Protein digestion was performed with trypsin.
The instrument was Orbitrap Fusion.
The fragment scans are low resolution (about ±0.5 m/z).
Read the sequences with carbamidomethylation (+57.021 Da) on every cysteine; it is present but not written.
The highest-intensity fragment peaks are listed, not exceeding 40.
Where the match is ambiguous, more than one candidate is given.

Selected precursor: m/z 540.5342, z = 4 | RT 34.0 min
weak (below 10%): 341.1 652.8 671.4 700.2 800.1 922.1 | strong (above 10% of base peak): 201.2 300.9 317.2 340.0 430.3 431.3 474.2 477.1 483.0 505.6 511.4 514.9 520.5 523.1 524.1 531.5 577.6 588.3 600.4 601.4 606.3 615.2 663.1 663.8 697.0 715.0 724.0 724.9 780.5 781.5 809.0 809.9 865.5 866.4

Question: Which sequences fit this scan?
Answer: ATGDAADNHHVLEDIGILLGK (99%)

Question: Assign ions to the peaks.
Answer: b14^2 (724.0), b16^2 (809.0), y19^3 (663.1), y6 (600.4), y4 (430.3), b15^2 (780.5), b17^2 (865.5), b18^3 (615.2), y6 M+1 (601.4), y3 (317.2), b17^3 (577.6), b14^3 (483.0), y20^3 (697.0), b14-H2O^2 (715.0), y6^2 (300.9), y4 M+1 (431.3), b19^3 (652.8), b18^2 (922.1), b16-H2O^2 (800.1)

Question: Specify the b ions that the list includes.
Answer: b14, b15, b16, b17, b18 and b19.

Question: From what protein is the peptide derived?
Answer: Imidazoleglycerol-phosphate dehydratase (hisB, A0ABT5USD6), residues 56 to 76.

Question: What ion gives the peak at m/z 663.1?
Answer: The annotation at m/z 663.1 is y19^3, which stands for the last 19 residues (GDAADNHHVLEDIGILLGK), charge 3+.